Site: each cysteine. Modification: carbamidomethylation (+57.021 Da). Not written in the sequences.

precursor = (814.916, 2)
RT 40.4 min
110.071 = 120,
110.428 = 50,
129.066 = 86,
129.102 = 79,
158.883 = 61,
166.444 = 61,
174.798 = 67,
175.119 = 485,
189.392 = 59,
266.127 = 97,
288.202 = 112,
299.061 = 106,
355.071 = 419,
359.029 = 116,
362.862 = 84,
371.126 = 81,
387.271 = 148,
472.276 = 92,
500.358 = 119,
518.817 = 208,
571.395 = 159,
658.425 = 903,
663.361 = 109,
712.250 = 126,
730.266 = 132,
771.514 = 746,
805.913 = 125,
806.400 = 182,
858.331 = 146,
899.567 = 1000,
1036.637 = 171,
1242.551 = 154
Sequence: SSEDSSHQISALVLR
Match probability: 0.99
Mods: none
Monoisotopic mass: 1627.8166 Da
Matched intensity: 79%
Backbone bonds with an ion: 10 of 14
Protein: Rab GTPase-binding effector protein 1 (RABEP1, Q15276)
Position in protein: 588-602
Protein's organism: Homo sapiens
Ion assignments:
mz,ion
110.071,immonium H
175.119,y(1)
266.127,int HQ
288.202,y(2)
387.271,y(3)
500.358,y(4)
518.817,y(9)^2
571.395,y(5)
658.425,y(6)
663.361,y(12)^2
712.250,b(7)-18
730.266,b(7)
771.514,y(7)
805.913,precursor-18^2
806.400,precursor-17^2
858.331,b(8)
899.567,y(8)
1036.637,y(9)
1242.551,b(12)

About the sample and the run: Species: Homo sapiens. Peptides were fragmented with HCD.